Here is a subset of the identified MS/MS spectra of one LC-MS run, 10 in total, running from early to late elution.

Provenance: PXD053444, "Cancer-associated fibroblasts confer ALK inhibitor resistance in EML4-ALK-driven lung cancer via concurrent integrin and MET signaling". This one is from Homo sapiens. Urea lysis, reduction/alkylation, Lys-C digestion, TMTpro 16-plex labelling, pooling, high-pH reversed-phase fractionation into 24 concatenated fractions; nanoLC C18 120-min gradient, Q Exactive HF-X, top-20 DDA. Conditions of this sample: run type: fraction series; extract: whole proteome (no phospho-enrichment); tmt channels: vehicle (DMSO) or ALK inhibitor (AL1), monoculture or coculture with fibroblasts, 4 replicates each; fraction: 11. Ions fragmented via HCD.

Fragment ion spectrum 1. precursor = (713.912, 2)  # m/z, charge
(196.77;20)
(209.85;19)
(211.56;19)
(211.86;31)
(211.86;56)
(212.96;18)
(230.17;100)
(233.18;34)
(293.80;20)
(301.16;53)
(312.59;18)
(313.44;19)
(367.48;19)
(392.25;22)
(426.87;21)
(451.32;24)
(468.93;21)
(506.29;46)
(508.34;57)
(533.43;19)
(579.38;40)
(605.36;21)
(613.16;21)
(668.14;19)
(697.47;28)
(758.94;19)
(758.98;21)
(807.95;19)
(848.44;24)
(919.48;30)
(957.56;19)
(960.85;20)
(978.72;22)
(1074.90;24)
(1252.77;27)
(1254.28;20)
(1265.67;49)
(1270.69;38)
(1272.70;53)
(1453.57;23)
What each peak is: y1 +K(+304.21) (451.32) | y2 +G (508.34) | y3 +A (579.38) | b1 +(+304.21)-S (392.25) | b2 +N (506.29) | b3 +V (605.36) | b5 +NE (848.44) | b6 +A (919.48)
Shortlist:
* (+304.21)-SNVNEAGK(+304.21)	99%

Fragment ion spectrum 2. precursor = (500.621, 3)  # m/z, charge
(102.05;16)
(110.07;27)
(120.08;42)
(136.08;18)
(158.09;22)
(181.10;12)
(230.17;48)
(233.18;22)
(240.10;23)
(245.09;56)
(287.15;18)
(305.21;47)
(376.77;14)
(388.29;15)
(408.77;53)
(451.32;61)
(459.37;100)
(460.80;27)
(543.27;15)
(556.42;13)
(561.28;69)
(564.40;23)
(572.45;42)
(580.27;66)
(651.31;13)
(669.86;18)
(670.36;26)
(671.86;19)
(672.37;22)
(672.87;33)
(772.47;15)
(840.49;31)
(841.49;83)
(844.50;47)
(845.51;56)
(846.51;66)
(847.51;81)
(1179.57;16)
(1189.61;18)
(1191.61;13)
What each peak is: y1 +K(+304.21) (451.32) | y2 +I (564.40) | y5++ +AER (460.80) | b2 +(+304.21)-C(+57.02)D (580.27) | b3 +A (651.31) | imm(E) (102.05) | whole tag (305.21)
Shortlist:
* (+304.21)-C(+57.02)DAERIK(+304.21)	90%

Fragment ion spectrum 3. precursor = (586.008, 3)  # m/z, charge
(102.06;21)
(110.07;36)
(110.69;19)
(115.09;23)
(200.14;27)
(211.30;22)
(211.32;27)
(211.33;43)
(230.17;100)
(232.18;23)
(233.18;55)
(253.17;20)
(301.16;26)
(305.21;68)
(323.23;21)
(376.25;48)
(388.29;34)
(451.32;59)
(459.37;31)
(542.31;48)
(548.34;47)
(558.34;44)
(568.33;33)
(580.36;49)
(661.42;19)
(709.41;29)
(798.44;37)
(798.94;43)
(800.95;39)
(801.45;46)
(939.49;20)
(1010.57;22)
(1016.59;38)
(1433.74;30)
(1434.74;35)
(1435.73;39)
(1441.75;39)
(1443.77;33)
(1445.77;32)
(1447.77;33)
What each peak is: y1 +K(+304.21) (451.32) | y2 +E (580.36) | y3 +E (709.41) | y5 +TE (939.49) | b1 +(+304.21)-A (376.25) | b3 +TA (548.34) | b4 +I (661.42) | imm(E) (102.06) | whole tag (305.21)
Shortlist:
* (+304.21)-ATAIRTEEEK(+304.21)	99%

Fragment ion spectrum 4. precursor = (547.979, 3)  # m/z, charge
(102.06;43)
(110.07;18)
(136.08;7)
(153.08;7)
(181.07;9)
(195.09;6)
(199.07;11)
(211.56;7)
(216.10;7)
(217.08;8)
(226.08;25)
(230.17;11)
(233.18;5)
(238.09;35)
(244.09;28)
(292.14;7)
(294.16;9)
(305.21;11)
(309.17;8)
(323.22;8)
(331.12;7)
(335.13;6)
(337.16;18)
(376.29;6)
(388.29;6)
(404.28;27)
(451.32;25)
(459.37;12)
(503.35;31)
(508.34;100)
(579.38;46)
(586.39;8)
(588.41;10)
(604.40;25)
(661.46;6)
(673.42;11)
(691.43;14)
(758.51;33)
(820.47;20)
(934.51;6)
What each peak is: y1 +K(+304.21) (451.32) | y2 +G (508.34) | y3 +A (579.38) | b1 +(+304.21)-V (404.28) | b2 +V (503.35) | b3 +T (604.40) | b4 +S (691.43) | b5 +E (820.47) | b6 +N (934.51) | b3-H2O (586.39) | b4-H2O (673.42) | a1 (376.29) | internal SE-H2O (199.07) | internal EN-CO (216.10) | internal SE (217.08) | internal EN-H2O (226.08) | internal EN (244.09) | internal SEN (331.12) | imm(E) (102.06) | whole tag (305.21)
Shortlist:
* (+304.21)-VVTSENEAGK(+304.21)	99%

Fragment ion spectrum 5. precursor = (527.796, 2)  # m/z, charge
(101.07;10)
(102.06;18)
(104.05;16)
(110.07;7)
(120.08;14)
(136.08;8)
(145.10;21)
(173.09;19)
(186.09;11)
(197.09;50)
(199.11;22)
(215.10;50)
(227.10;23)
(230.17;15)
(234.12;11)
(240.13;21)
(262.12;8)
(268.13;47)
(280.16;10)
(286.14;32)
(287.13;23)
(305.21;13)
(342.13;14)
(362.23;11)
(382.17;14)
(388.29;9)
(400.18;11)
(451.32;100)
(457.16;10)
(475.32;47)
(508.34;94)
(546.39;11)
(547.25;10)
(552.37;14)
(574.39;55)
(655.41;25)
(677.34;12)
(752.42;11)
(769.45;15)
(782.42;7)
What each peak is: y1 +K(+304.21) (451.32) | y2 +G (508.34) | y3 +F (655.41) | y4 +N (769.45) | b2 +(+42.01)-AT (215.10) | b3 +A (286.14) | b4 +N (400.18) | b5 +F (547.25) | y4-NH3 (752.42) | b2-H2O (197.09) | b3-H2O (268.13) | b4-H2O (382.17) | internal TA-CO (145.10) | internal TA (173.09) | internal AN (186.09) | internal NF-CO (234.12) | internal NF (262.12) | internal TAN (287.13) | imm(F) (120.08) | whole tag (305.21)
Shortlist:
* (+42.01)-ATANFGK(+304.21)	99%

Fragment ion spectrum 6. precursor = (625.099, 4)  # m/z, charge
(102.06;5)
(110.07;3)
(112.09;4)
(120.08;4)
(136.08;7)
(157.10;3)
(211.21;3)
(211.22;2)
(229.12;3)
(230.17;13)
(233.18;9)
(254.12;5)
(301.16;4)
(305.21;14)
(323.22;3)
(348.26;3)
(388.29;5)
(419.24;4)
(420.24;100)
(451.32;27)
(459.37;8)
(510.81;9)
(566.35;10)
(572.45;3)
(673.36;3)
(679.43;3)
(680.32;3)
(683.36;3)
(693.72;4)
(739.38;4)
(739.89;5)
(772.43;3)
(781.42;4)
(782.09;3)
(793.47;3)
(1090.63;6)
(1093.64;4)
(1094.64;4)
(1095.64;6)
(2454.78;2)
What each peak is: y1 +K(+304.21) (451.32) | y2 +D (566.35) | y3 +L (679.43) | y4 +N (793.47) | y6++ +AR (510.81) | b1 +(+304.21)-D (420.24) | b10++ (739.38) | b3-NH3 (673.36) | b4-NH3 (772.43) | internal EV (229.12) | imm(E) (102.06) | imm(R-NH3) (112.09) | whole tag (305.21) | b10++ 13C (739.89)
Shortlist:
* (+304.21)-DNRVVTMEVEARNLDK(+304.21)	90%

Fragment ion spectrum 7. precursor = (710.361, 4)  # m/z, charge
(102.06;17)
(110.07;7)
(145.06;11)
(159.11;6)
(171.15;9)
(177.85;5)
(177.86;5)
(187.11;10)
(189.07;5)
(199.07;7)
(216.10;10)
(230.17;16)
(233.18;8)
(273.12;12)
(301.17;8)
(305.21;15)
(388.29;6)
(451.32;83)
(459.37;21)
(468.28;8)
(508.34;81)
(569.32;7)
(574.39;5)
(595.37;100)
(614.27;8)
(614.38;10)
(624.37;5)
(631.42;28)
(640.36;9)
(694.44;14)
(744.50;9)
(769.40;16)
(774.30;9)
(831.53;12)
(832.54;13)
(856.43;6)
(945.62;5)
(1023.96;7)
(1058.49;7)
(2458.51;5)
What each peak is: y1 +K(+304.21) (451.32) | y2 +G (508.34) | y3 +S (595.37) | y4 +V (694.44) | b1 +(+304.21)-Y (468.28) | b2 +T (569.32) | b3 +A (640.36) | b4 +E (769.40) | b5 +S (856.43) | b7 +SD (1058.49) | internal SG (145.06) | internal VS-CO (159.11) | internal VS (187.11) | internal PRC(+57.02)AE (614.27) | imm(E) (102.06) | whole tag (305.21)
Shortlist:
* (+304.21)-YTAESSDTLC(+57.02)PRC(+57.02)AEVVSGK(+304.21)	99%

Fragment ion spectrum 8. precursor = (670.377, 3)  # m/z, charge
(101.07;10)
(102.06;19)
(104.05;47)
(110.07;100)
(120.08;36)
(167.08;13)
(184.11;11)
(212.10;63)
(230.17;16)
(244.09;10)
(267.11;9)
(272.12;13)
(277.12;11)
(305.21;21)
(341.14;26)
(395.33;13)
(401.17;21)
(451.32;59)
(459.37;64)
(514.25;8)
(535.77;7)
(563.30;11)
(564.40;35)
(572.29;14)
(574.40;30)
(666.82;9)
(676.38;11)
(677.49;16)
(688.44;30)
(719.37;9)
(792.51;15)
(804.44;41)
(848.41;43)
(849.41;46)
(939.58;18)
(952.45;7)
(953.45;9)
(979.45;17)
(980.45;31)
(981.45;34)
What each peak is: y1 +K(+304.21) (451.32) | y2 +L (564.40) | y3 +L (677.49) | y4 +D (792.51) | y5 +F (939.58) | b2 +(+304.21)-EE (563.30) | b3 +L (676.38) | b4 +Q (804.44) | b6++ +HE (535.77) | b8++ +FD (666.82) | imm(Q) (101.07) | imm(E) (102.06) | imm(H) (110.07) | imm(F) (120.08) | whole tag (305.21)
Shortlist:
* (+304.21)-EELQHEFDLLK(+304.21)	99%

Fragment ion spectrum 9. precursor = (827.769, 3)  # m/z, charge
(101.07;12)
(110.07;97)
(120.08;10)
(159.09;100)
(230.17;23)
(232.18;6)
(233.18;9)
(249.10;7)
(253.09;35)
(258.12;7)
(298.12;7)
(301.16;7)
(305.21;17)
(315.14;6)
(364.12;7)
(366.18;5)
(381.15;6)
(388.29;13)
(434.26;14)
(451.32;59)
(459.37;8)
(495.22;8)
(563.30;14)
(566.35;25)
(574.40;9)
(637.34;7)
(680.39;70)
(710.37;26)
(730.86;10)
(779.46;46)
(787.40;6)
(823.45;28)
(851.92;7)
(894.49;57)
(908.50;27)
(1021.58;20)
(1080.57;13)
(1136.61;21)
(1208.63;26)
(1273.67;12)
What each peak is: y1 +K(+304.21) (451.32) | y2 +D (566.35) | y3 +N (680.39) | y4 +V (779.46) | y5 +E (908.50) | y6 +L (1021.58) | y7 +D (1136.61) | y8 +H (1273.67) | y8++ (637.34) | b1 +(+304.21)-E (434.26) | b2 +E (563.30) | b3 +F (710.37) | b4 +L (823.45) | b5 +A (894.49) | b6 +W (1080.57) | b7 +Q (1208.63) | b9++ +HD (730.86) | b10++ +L (787.40) | b11++ +E (851.92) | internal HD (253.09) | internal AW (258.12) | internal WQ (315.14) | internal HDL (366.18) | internal QHD (381.15) | internal HDLE (495.22) | imm(Q) (101.07) | imm(H) (110.07) | imm(F) (120.08) | imm(W) (159.09) | whole tag (305.21)
Shortlist:
* (+304.21)-EEFLAWQHDLEVNDK(+304.21)	99%

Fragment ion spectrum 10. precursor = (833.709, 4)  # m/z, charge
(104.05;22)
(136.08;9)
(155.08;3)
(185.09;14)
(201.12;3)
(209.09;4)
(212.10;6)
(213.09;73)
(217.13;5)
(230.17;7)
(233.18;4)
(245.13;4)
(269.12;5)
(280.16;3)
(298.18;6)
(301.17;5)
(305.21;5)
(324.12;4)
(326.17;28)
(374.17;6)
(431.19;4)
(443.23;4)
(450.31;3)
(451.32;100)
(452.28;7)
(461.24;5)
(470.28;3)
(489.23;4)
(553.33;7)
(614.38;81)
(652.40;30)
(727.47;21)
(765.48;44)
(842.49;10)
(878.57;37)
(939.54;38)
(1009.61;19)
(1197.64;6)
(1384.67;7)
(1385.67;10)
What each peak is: y1 +K(+304.21) (451.32) | y2 +Y (614.38) | y3 +L (727.47) | y4 +D (842.49) | y5 +P (939.54) | y5++ (470.28) | b1 +(+304.21)-F (452.28) | b2 +T (553.33) | b3 +V (652.40) | b4 +L (765.48) | b5 +L (878.57) | b6 +M (1009.61) | y7-H2O (1197.64) | internal GP (155.08) | internal PD-CO (185.09) | internal TV (201.12) | internal PN (212.10) | internal PD (213.09) | internal PF-CO (217.13) | internal PF (245.13) | internal PNG (269.12) | internal PDL (326.17) | internal PFE (374.17) | internal GPFE (431.19) | internal PDLY (489.23) | imm(M) (104.05) | imm(Y) (136.08) | whole tag (305.21)
Shortlist:
* (+304.21)-FTVLLMPNGPMRITSGPFEPDLYK(+304.21)	90%